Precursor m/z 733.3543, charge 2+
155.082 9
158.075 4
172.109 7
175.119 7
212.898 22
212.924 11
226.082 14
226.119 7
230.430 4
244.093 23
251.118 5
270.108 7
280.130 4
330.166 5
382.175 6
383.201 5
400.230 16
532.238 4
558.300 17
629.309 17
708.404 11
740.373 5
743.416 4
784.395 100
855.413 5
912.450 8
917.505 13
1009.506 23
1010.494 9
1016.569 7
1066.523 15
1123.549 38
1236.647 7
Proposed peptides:
- ENVGGPGAPEGTPAGR 0.99
Modifications: none
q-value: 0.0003
Organism: Homo sapiens
Neutral mass: 1464.694 Da
Ions assigned:
int GP	155.082
y1	175.119
b2-H2O	226.082
int PGA	226.119
b2	244.093
b4-H2O	382.175
y4-NH3	383.201
y4	400.230
y6	558.300
y8	784.395
y10	912.450
y11	1009.506
y12	1066.523
y13	1123.549

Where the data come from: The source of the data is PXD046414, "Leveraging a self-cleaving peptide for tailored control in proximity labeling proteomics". Sample organism: Homo sapiens. Digestion of the proteins employed trypsin. MS/MS acquired on Q Exactive HF. Note that fragments of known charge are reported as if singly charged.